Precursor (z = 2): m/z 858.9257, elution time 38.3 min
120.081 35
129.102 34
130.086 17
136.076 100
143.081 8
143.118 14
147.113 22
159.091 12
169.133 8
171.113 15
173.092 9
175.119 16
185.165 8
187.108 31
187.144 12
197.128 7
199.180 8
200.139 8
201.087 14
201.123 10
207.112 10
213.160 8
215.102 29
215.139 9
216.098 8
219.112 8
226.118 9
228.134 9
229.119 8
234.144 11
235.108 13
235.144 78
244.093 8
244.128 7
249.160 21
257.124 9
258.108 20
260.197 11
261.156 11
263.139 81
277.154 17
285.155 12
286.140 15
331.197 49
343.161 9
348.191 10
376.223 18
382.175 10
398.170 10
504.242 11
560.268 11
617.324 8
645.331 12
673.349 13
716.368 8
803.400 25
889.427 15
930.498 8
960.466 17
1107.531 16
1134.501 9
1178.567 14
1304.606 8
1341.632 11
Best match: YVLYAFATDLNDPSK - tentative, 50%; YVIYAFATDLNDPSK - tentative, 50%
These differ only by I and L, which have the same mass.
Precursor neutral mass: 1715.837 Da
Fragment annotation for the leading candidate:
y1+ +K: 147.113
y2+ +S: 234.144
y3+ +P: 331.197
y5+ +ND: 560.268
y6+ +L: 673.349
y8+ +TD: 889.427
y9+ +A: 960.466
y10+ +F: 1107.531
y11+ +A: 1178.567
y12+ +Y: 1341.632
b2+ +YV: 263.139
b3+ +L: 376.223
y1-H2O+: 129.102
y1-NH3+: 130.086
a2+: 235.144
int(AT): 173.092
int(VL-CO): 185.165
int(LN-CO): 200.139
int(DL-CO): 201.123
int(YA-CO): 207.112
int(VL): 213.160
int(AF): 219.112
int(LN): 228.134
int(DL): 229.119
int(YA): 235.108
int(LY-CO): 249.160
int(LY): 277.154
int(DLN): 343.161
int(LYA): 348.191
int(YAF): 382.175
imm F: 120.081
imm Y: 136.076

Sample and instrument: Digestion protease: trypsin. The spectra come from Q Exactive, and fragmentation was by HCD.